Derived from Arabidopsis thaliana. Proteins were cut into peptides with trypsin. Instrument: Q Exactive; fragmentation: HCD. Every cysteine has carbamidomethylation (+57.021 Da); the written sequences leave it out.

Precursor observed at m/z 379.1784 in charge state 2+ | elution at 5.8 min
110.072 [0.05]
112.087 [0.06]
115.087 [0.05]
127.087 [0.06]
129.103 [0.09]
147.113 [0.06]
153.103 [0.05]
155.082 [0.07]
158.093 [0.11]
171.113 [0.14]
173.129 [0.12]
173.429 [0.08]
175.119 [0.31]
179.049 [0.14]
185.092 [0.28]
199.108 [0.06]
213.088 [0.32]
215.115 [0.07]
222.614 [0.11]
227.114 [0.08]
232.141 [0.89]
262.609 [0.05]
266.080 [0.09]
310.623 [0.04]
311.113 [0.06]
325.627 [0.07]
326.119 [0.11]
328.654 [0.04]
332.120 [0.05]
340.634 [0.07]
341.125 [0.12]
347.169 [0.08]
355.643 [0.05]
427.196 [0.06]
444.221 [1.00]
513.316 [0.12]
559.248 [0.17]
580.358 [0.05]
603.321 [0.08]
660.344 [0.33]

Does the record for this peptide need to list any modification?
No modification to report.

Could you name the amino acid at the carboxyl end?
It is arginine (R).

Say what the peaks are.
- y(4), 444.221
- y(2), 232.141
- internal PD, 213.088
- y(1), 175.119
- internal PD-CO, 185.092
- y(5), 559.248
- a(2), 171.113
- y(1)-NH3, 158.093
- y(4)^2, 222.614
- y(3), 347.169
- y(2)-NH3, 215.115
- immonium R-NH3, 112.087
- y(4)-NH3, 427.196
- b(2), 199.108
- y(6)^2, 328.654

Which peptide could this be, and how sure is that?
  TPDPDGR (very strong)

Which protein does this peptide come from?
Peptide methionine sulfoxide reductase B2, chloroplastic (MSRB2, Q9C5C8), residues 150 to 156; the same sequence is also encoded elsewhere (other genes: 6).

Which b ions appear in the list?
b2.

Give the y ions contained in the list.
y1, y2, y3, y4, y5 and y6.

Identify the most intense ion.
m/z 444.221 is y(4): the last 4 residues (PDGR), charge 1+.